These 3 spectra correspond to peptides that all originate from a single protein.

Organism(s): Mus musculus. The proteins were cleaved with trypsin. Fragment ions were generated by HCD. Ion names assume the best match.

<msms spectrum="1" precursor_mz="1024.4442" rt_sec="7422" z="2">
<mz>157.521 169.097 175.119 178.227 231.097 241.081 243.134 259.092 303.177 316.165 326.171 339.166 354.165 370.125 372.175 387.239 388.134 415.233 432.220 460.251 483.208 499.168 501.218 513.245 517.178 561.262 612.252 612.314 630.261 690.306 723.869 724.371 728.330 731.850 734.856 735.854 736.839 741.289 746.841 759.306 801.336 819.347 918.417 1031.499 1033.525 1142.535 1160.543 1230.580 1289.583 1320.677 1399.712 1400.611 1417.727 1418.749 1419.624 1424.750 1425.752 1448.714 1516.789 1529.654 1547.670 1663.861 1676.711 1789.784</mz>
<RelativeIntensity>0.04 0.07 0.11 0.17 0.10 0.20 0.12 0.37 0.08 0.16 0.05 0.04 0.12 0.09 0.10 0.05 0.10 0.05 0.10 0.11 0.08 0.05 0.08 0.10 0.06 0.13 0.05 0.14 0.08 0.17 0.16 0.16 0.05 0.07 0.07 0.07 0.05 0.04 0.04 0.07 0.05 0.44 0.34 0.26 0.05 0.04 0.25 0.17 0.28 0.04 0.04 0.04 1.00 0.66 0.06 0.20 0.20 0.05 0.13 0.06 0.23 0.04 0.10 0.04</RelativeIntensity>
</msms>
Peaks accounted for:
y1 +R	175.119
y2 +Q	303.177
y3 +E	432.220
y4 +E	561.262
y5 +E	690.306
y6 +E	819.347
y7 +V	918.417
y8 +L	1031.499
y9 +E	1160.543
y10 +E	1289.583
y12 +EE	1547.670
y13 +E	1676.711
y14 +L	1789.784
b2 +EE	259.092
b3 +L	372.175
b4 +E	501.218
b5 +E	630.261
b6 +E	759.306
y6-H2O	801.336
y9-H2O	1142.535
y11-H2O	1400.611
y12-H2O	1529.654
b2-H2O	241.081
b3-H2O	354.165
b4-H2O	483.208
b5-H2O	612.252
b6-H2O	741.289
a2	231.097
int EL	243.134
int EEE-H2O	370.125
int EEE	388.134
int EEEE	517.178
Best hit: EELEEEEELVEEEEQR
Certainty: 0.99

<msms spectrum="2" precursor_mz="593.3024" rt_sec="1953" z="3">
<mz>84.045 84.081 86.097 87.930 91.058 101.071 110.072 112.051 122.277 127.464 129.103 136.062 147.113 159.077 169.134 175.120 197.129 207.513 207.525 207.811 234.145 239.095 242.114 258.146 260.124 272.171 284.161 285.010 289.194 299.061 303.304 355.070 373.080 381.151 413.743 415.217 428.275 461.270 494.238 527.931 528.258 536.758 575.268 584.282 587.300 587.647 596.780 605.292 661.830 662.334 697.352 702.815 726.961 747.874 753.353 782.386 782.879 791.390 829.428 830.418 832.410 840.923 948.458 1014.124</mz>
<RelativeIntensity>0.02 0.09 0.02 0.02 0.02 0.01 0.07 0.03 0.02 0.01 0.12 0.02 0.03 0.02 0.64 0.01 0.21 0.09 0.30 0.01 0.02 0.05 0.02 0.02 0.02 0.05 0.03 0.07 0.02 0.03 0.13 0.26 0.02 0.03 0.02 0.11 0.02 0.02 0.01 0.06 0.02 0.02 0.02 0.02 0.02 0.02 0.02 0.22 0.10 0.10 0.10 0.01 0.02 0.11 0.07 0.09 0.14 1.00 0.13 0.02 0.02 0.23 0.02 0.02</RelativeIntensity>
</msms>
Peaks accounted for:
y1 +R	175.120
y2 +P	272.171
y3 +R	428.275
y7	829.428
y7^2	415.217
y9^2 +QD	536.758
y10^2 +H	605.292
y11^2 +L	661.830
y12^2 +A	697.352
y13^2 +T	747.874
y14^2 +S	791.390
y14^3	527.931
y15^2 +V	840.923
b2 +PV	197.129
b3 +S	284.161
y10-NH3^2	596.780
y14-H2O^2	782.386
y14-NH3^2	782.879
y15-NH3^2	832.410
a2	169.134
prec-H2O^3	587.300
int STA-H2O	242.114
int STA	260.124
int HQD	381.151
int LHQD	494.238
imm(E-H2O)	84.045
imm(L/I)	86.097
imm(Q)	101.071
imm(H)	110.072
y11^2+i	662.334
Best hit: PVSTALHQDGSQERPR
Certainty: 0.99

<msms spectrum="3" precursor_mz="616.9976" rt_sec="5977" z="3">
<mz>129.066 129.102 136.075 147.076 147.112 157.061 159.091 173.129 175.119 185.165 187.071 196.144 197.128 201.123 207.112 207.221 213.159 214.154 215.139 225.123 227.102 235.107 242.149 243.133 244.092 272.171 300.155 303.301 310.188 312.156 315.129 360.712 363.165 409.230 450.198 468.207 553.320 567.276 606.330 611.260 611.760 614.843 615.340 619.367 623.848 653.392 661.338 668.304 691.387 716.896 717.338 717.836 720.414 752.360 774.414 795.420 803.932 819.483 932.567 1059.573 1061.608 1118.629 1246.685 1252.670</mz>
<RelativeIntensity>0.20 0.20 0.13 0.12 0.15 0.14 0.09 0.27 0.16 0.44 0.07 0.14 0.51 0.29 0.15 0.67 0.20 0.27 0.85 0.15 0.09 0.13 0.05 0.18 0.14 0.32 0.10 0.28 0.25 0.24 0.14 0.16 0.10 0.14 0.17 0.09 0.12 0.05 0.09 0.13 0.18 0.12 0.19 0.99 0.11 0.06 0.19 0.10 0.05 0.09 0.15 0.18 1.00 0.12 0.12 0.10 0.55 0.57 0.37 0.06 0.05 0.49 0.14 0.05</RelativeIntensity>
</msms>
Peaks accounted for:
y1 +R	175.119
y2 +P	272.171
y3 +H	409.230
y5 +PL	619.367
y5^2	310.188
y6 +T	720.414
y6^2	360.712
y7 +V	819.483
y8 +L	932.567
y9 +E	1061.608
y10 +G	1118.629
y11 +Q	1246.685
y11^2	623.848
y13^2 +SV	716.896
y15^2 +SS	803.932
b2 +EL	243.133
y11-H2O^2	614.843
y11-NH3^2	615.340
y15-NH3^2	795.420
b2-H2O	225.123
b3-H2O	312.156
a2	215.139
int LS-CO	173.129
int LV-CO	185.165
int GE	187.071
int LS	201.123
int LV	213.159
int GEL	300.155
int QGE	315.129
Best hit: ELSSSVQGELVTPLHPR
Certainty: 0.99

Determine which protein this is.
Pleckstrin homology domain-containing family G member 3 (Plekhg3, Q4VAC9).

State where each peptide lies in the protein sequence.
PVSTALHQDGSQERPR (2-17), EELEEEEELVEEEEQR (528-543), ELSSSVQGELVTPLHPR (1010-1026).

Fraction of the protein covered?
Coverage 4% (49/1341 residues).